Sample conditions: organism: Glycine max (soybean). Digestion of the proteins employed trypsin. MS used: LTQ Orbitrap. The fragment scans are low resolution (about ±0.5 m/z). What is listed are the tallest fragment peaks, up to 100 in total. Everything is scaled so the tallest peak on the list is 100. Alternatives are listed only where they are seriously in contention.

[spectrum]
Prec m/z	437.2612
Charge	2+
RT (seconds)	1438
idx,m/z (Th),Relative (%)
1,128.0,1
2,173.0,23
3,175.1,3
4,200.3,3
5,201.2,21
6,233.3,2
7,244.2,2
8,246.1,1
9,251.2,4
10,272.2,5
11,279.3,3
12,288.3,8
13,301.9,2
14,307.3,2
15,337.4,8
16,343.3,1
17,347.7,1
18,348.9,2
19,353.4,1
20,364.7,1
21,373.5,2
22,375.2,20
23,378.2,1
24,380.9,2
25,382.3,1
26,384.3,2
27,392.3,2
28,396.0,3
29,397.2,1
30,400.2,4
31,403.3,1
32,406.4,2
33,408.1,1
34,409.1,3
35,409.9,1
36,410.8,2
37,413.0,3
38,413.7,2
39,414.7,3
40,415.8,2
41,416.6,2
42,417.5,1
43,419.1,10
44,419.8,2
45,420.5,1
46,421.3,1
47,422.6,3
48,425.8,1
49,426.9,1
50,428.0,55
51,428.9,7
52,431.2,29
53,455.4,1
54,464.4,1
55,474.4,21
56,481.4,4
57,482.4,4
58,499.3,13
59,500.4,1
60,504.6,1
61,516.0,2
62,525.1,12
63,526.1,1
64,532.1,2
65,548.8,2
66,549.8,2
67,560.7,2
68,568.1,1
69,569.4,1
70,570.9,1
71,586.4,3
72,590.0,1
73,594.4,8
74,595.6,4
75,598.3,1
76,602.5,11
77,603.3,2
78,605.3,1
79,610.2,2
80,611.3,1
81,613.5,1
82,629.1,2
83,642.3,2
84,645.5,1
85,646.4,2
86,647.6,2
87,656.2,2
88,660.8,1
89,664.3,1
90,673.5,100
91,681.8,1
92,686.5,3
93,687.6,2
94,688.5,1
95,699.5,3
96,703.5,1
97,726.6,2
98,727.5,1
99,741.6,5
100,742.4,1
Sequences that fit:
#1 SIAQVSLR: 70%
#2 TVAQVSLR: 25%
More than one peptide fits the precursor and some of the fragments.
Observed mass: 872.508 Da
Ions assigned (top candidate):
a2: 173.0
y1: 175.1
b2: 201.2
b3: 272.2
y2: 288.3
y6^2+: 337.4
y3: 375.2
b4: 400.2
precursor-H2O^2+: 428.0
y4: 474.4
b5-H2O: 481.4
b5-NH3: 482.4
b5: 499.3
b5 M+1: 500.4
b6: 586.4
y5: 602.5
y5 M+1: 603.3
y6: 673.5
b7: 699.5